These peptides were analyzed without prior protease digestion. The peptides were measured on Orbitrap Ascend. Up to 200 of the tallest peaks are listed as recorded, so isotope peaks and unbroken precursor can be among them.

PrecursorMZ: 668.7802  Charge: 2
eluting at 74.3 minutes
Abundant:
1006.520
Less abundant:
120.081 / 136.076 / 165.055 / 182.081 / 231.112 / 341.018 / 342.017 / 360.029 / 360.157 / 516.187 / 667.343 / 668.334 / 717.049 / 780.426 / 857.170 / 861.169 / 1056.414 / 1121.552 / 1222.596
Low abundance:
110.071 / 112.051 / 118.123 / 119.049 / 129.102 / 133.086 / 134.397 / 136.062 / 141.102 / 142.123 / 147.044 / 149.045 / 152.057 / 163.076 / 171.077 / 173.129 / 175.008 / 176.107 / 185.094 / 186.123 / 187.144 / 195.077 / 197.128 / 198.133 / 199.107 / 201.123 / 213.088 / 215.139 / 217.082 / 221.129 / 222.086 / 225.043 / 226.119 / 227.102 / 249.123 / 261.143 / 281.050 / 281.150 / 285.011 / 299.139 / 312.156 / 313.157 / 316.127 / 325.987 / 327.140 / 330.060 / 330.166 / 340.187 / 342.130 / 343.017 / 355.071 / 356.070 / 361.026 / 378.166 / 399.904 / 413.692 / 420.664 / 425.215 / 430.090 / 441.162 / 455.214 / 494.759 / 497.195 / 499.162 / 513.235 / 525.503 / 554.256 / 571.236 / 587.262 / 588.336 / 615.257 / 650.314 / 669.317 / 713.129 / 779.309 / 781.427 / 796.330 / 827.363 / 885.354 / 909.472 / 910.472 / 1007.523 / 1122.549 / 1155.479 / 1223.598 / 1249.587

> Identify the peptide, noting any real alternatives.
FTEYPCGSGNVY
Match confidence: 99%

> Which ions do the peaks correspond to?
y1 182.081; immonium Y 136.076; b10 1056.414; immonium F 120.081; b3-H2O 360.157; b2-H2O 231.112; y8 796.330; b11 1155.479; b3 378.166; y2 281.150; y8-NH3 779.309; b8 885.354; b2 249.123; a2 221.129
Further peaks fit a co-eluting peptide: ITDPEILESRY/2 at m/z 668.34, with b2 215.139; b3 330.166; y3 425.215; y4 554.256; y5 667.343; y6 780.426; y7 909.472; y8 1006.520; y9 1121.552; y10 1222.596